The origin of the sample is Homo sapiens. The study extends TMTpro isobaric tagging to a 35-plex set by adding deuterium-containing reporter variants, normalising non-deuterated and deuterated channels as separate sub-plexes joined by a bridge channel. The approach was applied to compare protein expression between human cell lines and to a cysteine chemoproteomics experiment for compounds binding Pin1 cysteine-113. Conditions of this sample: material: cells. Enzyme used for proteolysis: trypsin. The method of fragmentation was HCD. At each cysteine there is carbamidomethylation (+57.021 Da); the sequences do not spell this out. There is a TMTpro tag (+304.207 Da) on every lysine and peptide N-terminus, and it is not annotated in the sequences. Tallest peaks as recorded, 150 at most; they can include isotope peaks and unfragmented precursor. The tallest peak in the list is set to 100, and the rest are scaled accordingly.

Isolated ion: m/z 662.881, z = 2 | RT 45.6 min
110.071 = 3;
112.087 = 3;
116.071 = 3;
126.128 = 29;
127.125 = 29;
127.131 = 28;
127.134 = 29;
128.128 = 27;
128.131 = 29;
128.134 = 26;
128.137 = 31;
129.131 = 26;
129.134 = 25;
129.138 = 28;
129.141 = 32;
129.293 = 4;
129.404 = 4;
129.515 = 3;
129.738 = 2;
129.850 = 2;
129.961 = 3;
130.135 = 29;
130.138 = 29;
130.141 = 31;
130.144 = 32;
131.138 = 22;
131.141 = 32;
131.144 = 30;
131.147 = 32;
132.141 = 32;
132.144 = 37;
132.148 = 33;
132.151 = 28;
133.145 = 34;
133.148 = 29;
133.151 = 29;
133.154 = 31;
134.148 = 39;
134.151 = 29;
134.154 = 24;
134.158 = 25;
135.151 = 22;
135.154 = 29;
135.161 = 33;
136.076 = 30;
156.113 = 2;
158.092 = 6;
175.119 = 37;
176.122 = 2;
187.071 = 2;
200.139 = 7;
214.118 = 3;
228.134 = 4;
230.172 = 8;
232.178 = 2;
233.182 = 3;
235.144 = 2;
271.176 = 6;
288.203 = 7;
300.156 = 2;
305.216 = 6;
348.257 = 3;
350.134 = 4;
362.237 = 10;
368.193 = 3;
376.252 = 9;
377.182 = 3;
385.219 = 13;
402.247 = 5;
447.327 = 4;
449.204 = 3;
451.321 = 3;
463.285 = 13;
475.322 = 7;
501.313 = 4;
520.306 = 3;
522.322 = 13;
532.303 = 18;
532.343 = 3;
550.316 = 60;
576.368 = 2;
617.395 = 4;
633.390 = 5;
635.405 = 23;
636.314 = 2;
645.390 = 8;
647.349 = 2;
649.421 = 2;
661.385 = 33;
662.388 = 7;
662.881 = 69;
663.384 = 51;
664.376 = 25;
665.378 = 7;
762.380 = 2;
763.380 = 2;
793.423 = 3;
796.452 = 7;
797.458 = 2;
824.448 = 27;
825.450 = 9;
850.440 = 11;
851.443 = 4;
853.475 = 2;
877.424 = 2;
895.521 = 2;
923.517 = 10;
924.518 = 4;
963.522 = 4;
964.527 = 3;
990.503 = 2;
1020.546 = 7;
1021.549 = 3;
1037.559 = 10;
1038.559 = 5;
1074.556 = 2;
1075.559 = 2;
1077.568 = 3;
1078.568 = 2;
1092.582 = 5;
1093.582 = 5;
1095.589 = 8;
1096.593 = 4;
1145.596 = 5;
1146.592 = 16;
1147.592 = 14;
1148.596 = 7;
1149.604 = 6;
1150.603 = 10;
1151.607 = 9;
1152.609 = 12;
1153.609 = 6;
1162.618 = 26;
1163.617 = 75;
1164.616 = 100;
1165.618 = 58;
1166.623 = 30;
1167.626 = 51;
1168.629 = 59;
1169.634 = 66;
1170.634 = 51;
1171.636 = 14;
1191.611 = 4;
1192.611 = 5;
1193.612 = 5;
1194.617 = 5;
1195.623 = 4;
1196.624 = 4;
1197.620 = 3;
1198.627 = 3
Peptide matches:
1. GIGEYVNIR 0.99
Monoisotopic mass: 1323.7471 Da
Source protein: Pre-mRNA-splicing factor ATP-dependent RNA helicase PRP16 (DHX38, Q92620)
Species: Homo sapiens
Labelled peaks: 112.087 -> R-17 immonium; 126.128 -> tag reporter; 127.125 -> tag reporter; 127.131 -> tag reporter; 127.134 -> tag reporter; 128.128 -> tag reporter; 128.131 -> tag reporter; 128.134 -> tag reporter; 128.137 -> tag reporter; 129.131 -> tag reporter; 129.134 -> tag reporter; 129.138 -> tag reporter; 129.141 -> tag reporter; 130.135 -> tag reporter; 130.138 -> tag reporter; 130.141 -> tag reporter; 130.144 -> tag reporter; 131.138 -> tag reporter; 131.141 -> tag reporter; 131.144 -> tag reporter; 131.147 -> tag reporter; 132.141 -> tag reporter; 132.144 -> tag reporter; 132.148 -> tag reporter; 132.151 -> tag reporter; 133.145 -> tag reporter; 133.148 -> tag reporter; 133.151 -> tag reporter; 133.154 -> tag reporter; 134.148 -> tag reporter; 134.151 -> tag reporter; 134.154 -> tag reporter; 134.158 -> tag reporter; 135.151 -> tag reporter; 135.154 -> tag reporter; 135.161 -> tag reporter; 136.076 -> Y immonium; 158.092 -> y1-17; 175.119 -> y1; 176.122 -> y1 isotope; 271.176 -> y2-17; 288.203 -> y2; 300.156 -> internal IGE; 305.216 -> tag ion; 350.134 -> internal GEY; 362.237 -> b1; 377.182 -> internal YVN; 385.219 -> y3-17; 402.247 -> y3; 447.327 -> a2; 449.204 -> internal GEYV; 475.322 -> b2; 501.313 -> y4; 532.343 -> b3; 647.349 -> y5-17; 662.881 -> p^2+; 663.384 -> p^2+ isotope; 793.423 -> y6; 796.452 -> a5; 797.458 -> a5 isotope; 824.448 -> b5; 825.450 -> b5 isotope; 850.440 -> y7; 851.443 -> y7 isotope; 895.521 -> a6; 923.517 -> b6; 924.518 -> b6 isotope; 963.522 -> y8; 964.527 -> y8 isotope; 1037.559 -> b7; 1038.559 -> b7 isotope